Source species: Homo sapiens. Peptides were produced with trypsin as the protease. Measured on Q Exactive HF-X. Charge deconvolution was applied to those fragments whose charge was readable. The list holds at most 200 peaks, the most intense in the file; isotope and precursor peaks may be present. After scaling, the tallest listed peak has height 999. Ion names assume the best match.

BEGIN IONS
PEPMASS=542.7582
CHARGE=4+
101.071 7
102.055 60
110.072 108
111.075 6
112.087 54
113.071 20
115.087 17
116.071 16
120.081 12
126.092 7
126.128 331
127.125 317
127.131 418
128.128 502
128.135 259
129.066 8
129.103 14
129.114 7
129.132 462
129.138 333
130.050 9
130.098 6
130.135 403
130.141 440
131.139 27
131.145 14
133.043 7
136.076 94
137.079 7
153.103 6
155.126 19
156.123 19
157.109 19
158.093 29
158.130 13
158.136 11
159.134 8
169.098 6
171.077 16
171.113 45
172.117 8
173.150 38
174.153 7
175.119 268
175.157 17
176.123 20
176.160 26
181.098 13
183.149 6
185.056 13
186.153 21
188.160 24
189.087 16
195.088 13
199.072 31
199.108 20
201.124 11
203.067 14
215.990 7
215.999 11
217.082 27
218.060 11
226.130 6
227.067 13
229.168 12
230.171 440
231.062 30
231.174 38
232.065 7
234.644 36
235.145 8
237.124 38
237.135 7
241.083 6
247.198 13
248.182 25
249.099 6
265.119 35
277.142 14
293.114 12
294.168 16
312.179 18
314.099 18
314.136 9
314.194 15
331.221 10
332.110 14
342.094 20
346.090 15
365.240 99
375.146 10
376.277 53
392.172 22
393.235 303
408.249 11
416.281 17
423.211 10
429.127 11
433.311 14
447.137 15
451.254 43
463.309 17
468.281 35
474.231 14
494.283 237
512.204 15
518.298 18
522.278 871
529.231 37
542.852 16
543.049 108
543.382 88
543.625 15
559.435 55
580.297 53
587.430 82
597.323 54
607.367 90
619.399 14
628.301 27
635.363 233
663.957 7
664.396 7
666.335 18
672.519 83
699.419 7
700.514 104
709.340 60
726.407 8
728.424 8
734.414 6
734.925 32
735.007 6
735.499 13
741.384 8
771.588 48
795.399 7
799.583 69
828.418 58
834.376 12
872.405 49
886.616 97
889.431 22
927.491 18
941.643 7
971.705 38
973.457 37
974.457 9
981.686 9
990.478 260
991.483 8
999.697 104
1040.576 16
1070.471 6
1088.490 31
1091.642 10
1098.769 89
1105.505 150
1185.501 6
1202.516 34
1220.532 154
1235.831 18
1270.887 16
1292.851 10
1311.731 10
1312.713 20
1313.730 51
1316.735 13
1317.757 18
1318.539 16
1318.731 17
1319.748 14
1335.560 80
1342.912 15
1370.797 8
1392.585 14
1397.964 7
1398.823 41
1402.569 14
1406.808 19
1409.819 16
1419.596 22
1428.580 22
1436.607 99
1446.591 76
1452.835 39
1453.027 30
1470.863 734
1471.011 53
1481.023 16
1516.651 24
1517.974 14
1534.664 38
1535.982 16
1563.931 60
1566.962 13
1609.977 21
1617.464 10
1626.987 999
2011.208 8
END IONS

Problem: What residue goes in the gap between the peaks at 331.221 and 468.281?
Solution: The observed gap, 137.060, agrees with the residue mass of histidine (H), 137.059.

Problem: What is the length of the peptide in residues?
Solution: Length: 15 residues.

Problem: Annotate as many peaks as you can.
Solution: 175.119 = y1+ +R, 331.221 = y2+ +R, 468.281 = y3+ +H, 234.644 = y3++, 597.323 = y4+ +E, 889.431 = y6+ +YE, 990.478 = y7+ +T, 1105.505 = y8+ +D, 1220.532 = y9+ +D, 1335.560 = y10+ +D, 1436.607 = y11+ +T, 393.235 = b1+ +[+229.1629]-Y, 522.278 = b2+ +E, 635.363 = b3+ +L, 157.109 = y1-H2O+, 158.093 = y1-NH3+, 314.194 = y2-NH3+, 451.254 = y3-NH3+, 226.130 = y3-NH3++, 580.297 = y4-NH3+, 709.340 = y5-NH3+, 872.405 = y6-NH3+, 973.457 = y7-NH3+, 1202.516 = y9-H2O+, 1318.539 = y10-NH3+, 365.240 = a1+, 494.283 = a2+, 607.367 = a3+, 171.113 = int(PT-CO), 181.098 = int(PT-H2O), 189.087 = int(TD-CO), 199.072 = int(TD-H2O), 199.108 = int(PT), 203.067 = int(DD-CO), 217.082 = int(TD), 231.062 = int(DD), 237.124 = int(TY-CO), 265.119 = int(TY), 293.114 = int(YE), 294.168 = int(HR), 314.099 = int(TDD-H2O), 314.136 = int(PTD), 332.110 = int(TDD), 346.090 = int(DDD), 423.211 = int(EHR), 447.137 = int(TDDD), 102.055 = E immonium, 110.072 = H immonium, 112.087 = R-NH3 immonium, 129.114 = R immonium, 136.076 = Y immonium, 230.171 = whole tag, 126.128 = reporter, 127.125 = reporter, 127.131 = reporter, 128.128 = reporter, 128.135 = reporter, 129.132 = reporter, 129.138 = reporter, 130.135 = reporter, 130.141 = reporter, 131.139 = reporter, 131.145 = reporter, 111.075 = H immonium iso1, 137.079 = Y immonium iso1, 172.117 = int(PT-CO) iso1, 176.123 = y1+ iso1, 231.174 = whole tag iso1, 232.065 = int(DD) iso1, 235.145 = y3++ iso1, 974.457 = y7-NH3+ iso1, 991.483 = y7+ iso1

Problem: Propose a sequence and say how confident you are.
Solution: [+229.1629]-YELPTDDDTYEEHRR
Estimated probability: 0.99

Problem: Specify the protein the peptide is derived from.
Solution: E3 ubiquitin-protein ligase RNF181 (RNF181, Q9P0P0), residues 118 to 132.